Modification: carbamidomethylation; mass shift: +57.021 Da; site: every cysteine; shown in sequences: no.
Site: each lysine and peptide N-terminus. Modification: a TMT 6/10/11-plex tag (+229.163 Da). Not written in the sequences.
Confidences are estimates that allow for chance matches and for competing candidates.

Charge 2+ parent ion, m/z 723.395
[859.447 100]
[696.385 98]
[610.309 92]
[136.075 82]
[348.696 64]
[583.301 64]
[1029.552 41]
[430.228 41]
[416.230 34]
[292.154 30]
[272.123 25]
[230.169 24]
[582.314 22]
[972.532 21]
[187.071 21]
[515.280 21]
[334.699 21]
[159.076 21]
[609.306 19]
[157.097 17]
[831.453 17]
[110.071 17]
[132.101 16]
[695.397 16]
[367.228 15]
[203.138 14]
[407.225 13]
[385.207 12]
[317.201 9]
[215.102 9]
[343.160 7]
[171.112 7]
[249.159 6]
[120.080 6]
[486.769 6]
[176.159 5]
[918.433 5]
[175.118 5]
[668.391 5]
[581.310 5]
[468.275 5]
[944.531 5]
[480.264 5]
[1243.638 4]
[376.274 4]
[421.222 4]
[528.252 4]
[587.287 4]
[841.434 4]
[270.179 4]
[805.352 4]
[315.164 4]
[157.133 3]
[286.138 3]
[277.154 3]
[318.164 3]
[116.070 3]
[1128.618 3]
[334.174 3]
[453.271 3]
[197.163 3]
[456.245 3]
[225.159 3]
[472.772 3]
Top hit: HTDLYLGVDAL (0.99)
Mods: only the fixed ones
Explained intensity: 66%
Backbone bonds with an ion: 10 of 10
From protein: FERM domain-containing protein (NEMVEDRAFT_v1g247943, A7SXF9)
Protein positions: 215-225
Species: Nematostella vectensis
Neutral mass: 1444.775 Da
Peptide ends: one end was not made by the enzyme
Order taken from the database: none
Fragment assignments:
[859.447 100] = b5+
[696.385 98] = b4+
[610.309 92] = ?
[136.075 82] = Y immonium
[348.696 64] = ?
[583.301 64] = b3+
[1029.552 41] = b7+
[430.228 41] = b5++
[416.230 34] = ?
[292.154 30] = ?
[272.123 25] = internal-GVD
[230.169 24] = tag ion
[582.314 22] = ?
[972.532 21] = b6+
[187.071 21] = internal-DA
[515.280 21] = b7++
[334.699 21] = ?
[159.076 21] = internal-DA-CO
[609.306 19] = ?
[157.097 17] = internal-GV
[831.453 17] = a5+
[110.071 17] = H immonium
[132.101 16] = y1+
[695.397 16] = ?
[367.228 15] = b1+
[203.138 14] = y2+
[407.225 13] = ?
[385.207 12] = internal-LGVD
[317.201 9] = ?
[215.102 9] = internal-VD
[343.160 7] = internal-GVDA
[171.112 7] = internal-LG
[249.159 6] = internal-LY-CO
[120.080 6] = ?
[486.769 6] = b6++
[176.159 5] = ?
[918.433 5] = ?
[175.118 5] = ?
[668.391 5] = a4+
[581.310 5] = ?
[468.275 5] = b2+
[944.531 5] = a6+
[480.264 5] = ?
[1243.638 4] = b9+
[376.274 4] = ?
[421.222 4] = b5-H2O++
[528.252 4] = ?
[587.287 4] = ?
[841.434 4] = b5-H2O+
[270.179 4] = internal-LGV
[805.352 4] = ?
[315.164 4] = ?
[157.133 3] = ?
[286.138 3] = internal-VDA
[277.154 3] = internal-LY
[318.164 3] = y3+
[116.070 3] = ?
[1128.618 3] = b8+
[334.174 3] = internal-YLG
[453.271 3] = ?
[197.163 3] = ?
[456.245 3] = y5-H2O+
[225.159 3] = ?
[472.772 3] = ?

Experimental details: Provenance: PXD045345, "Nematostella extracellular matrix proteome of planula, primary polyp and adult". Organism(s): Nematostella vectensis. Sample details: material: decellularized mesoglea (extracellular matrix). The proteins had been digested by trypsin. The spectra were recorded on Q Exactive.